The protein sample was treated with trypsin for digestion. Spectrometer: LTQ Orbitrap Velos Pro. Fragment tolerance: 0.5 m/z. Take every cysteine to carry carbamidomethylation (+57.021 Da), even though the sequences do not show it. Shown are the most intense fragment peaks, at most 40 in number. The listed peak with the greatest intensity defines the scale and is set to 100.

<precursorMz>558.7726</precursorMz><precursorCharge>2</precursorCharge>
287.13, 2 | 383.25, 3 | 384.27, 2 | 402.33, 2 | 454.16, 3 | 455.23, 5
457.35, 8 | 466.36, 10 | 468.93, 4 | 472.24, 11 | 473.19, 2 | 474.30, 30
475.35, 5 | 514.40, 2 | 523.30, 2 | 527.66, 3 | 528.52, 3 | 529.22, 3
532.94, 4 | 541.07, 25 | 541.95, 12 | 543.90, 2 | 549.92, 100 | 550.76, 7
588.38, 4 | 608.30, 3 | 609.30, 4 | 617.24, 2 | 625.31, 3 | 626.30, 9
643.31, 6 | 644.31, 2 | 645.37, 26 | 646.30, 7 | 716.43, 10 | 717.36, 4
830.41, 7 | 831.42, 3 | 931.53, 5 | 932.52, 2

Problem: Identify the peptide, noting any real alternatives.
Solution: ANTNAGNPTTR
Match confidence: near certain

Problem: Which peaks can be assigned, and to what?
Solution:
m/z 549.92: parent-H2O^2
m/z 474.30: y4
m/z 645.37: y6
m/z 472.24: b5
m/z 716.43: y7
m/z 466.36: y9^2
m/z 626.30: b7-NH3
m/z 646.30: y6+i
m/z 830.41: y8
m/z 643.31: b7
m/z 475.35: y4+i
m/z 455.23: b5-NH3
m/z 931.53: y9
m/z 588.38: y5
m/z 717.36: y7+i
m/z 454.16: b5-H2O
m/z 831.42: y8+i
m/z 383.25: b4-H2O
m/z 625.31: b7-H2O
m/z 529.22: b6
m/z 473.19: b5+i
m/z 287.13: b3
m/z 932.52: y9+i
m/z 644.31: b7+i

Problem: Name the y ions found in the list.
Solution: y4, y5, y6, y7, y8 and y9.